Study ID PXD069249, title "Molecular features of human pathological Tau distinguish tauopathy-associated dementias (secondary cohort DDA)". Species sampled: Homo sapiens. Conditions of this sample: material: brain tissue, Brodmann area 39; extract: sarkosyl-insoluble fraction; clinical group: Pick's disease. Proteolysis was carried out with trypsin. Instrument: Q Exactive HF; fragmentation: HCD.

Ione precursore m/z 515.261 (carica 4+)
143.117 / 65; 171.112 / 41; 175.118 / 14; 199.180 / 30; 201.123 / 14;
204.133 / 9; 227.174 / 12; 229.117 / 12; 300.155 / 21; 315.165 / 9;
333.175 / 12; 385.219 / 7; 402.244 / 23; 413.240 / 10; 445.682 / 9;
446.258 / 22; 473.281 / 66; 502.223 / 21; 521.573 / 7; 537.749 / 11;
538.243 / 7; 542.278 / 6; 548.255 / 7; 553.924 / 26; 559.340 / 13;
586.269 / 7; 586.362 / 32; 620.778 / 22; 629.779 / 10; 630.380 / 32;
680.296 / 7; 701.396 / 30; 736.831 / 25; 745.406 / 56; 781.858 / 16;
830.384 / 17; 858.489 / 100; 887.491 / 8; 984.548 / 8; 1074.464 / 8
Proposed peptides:
* ILATPPQEDAPSVDIANIR with a calcium ion in place of two protons (+37.947 Da) (unlocalised) - 90%
Species: Homo sapiens
Explained peaks: 175.118 is y1; 199.180 is a2; 227.174 is b2; 300.155 is int(DIA); 385.219 is y3-NH3; 402.244 is y3; 473.281 is y4; 586.362 is y5; 701.396 is y6; 781.858 is y14++; 830.384 is y15++; 887.491 is y8; 984.548 is y9; 1074.464 is b10